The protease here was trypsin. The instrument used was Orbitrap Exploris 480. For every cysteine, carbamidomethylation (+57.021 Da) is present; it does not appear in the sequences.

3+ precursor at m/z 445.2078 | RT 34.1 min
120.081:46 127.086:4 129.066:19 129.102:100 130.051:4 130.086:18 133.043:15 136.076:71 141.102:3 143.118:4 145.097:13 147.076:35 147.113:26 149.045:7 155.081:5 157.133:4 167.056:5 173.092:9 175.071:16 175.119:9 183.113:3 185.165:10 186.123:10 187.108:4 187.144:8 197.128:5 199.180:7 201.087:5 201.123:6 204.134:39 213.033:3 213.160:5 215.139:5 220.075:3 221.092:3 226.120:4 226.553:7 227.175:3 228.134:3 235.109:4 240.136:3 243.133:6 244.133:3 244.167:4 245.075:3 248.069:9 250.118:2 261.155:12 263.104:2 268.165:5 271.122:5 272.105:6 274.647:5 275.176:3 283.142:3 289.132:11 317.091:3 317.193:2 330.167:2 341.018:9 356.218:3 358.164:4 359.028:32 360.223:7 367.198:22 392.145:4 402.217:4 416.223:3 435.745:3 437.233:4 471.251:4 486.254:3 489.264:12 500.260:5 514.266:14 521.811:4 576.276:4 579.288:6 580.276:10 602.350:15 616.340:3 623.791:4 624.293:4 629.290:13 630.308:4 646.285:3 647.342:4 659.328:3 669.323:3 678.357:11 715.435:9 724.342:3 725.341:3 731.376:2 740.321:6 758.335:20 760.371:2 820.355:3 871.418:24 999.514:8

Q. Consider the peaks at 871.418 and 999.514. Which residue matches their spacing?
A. gap=128.096; residue=lysine (K); residue mass=128.095

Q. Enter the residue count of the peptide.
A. 11 amino acid residues.

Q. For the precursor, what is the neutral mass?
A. (m/z − 1.00728) × 3 = 1332.602 Da.

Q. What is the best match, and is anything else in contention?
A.
- SSCKIEDFYGK (almost certain)

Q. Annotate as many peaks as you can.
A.
147.113 y_1
204.134 y_2
367.198 y_3
514.266 y_4
629.290 y_5
758.335 y_6
871.418 y_7
999.514 y_8
500.260 y_8++
580.276 y_9++
623.791 y_10++
175.071 b_2
576.276 b_5
820.355 b_7
129.102 y_1-H2O
130.086 y_1-NH3
186.123 y_2-H2O
187.108 y_2-NH3
740.321 y_6-H2O
317.091 b_3-H2O
147.076 a_2
215.139 internal-IE-CO
220.075 internal-SC-CO
221.092 internal-YG
235.109 internal-DF-CO
243.133 internal-IE
245.075 internal-ED
248.069 internal-SC
263.104 internal-DF
289.132 internal-CK
392.145 internal-EDF
402.217 internal-CKI
486.254 internal-KIED
120.081 imm. F
133.043 imm. C(cam)
136.076 imm. Y
624.293 y_10++ isotope
Looks chimeric with: ATLIEVNK [z=2] - b_2 173.092, y_2 261.155, y_3 360.223, y_4 489.264, y_5 602.350, y_6 715.435